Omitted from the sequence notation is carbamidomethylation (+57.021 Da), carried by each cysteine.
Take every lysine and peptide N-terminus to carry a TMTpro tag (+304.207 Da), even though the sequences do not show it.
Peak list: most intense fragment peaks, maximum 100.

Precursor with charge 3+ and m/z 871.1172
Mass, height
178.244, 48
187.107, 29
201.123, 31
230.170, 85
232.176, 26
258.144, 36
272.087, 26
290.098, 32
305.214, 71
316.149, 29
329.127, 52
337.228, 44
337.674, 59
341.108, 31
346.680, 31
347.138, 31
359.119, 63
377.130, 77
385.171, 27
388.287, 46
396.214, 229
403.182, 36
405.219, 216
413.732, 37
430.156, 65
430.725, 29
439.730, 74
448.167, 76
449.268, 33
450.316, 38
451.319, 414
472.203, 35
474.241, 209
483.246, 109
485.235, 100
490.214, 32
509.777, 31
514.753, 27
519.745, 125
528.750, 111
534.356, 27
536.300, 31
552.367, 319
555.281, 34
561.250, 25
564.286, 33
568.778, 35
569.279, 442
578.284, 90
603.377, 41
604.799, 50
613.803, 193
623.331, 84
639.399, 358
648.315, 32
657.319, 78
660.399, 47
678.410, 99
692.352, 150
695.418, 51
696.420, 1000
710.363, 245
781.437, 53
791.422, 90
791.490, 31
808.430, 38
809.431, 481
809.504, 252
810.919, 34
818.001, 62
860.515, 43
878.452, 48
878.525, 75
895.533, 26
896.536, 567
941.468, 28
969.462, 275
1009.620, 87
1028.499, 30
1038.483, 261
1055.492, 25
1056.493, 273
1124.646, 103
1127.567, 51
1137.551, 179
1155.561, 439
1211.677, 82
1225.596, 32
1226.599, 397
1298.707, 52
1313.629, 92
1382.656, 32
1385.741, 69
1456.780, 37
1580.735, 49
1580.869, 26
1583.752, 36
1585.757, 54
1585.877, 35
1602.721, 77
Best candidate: GSSSSVCSVASSSDISLGSTK (almost certain)
Modified residues: only the fixed ones; Monoisotopic mass: 2610.3304 Da; Intensity explained: 67%; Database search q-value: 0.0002; Neutral mass: 2610.330 Da; Residues whose order the peaks leave open: G1-S2
Fragment annotation:
y4 696.420
y6 896.536
b6 809.431
b9 1155.561
y1 451.319
b10 1226.599
y3 639.399
y2 552.367
b7 969.462
b8 1056.493
b8-H2O 1038.483
y5 809.504
b5 710.363
b9-H2O 1137.551
b5-H2O 692.352
y8 1124.646
y4-H2O 678.410
b11 1313.629
b6-H2O 791.422
y7 1009.620
b4 623.331
y9 1211.677
internal SSSD 377.130
b14 1602.721
y6-H2O 878.525
tag ion 305.214
y11 1385.741
a6 781.437
y10 1298.707
internal SVC-H2O 329.127
a9 1127.567
y12 1456.780
internal SSDI 403.182
internal SVA 258.144
b2 449.268
internal SSD 290.098
b12-H2O 1382.656
internal SVC 347.138
internal IS 201.123
b3 536.300
y5-H2O 791.490
a8 1028.499
internal SDI 316.149
internal SV 187.107
a7 941.468
y2-H2O 534.356
internal SSD-H2O 272.087

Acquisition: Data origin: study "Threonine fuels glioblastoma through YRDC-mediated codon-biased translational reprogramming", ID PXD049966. Biological source: Homo sapiens. Sample conditions: strain: GSC456; material: glioblastoma stem cells; health: glioblastoma; fraction: 04. Protease used: trypsin. The spectra come from Orbitrap Fusion Lumos, and fragmentation was by HCD.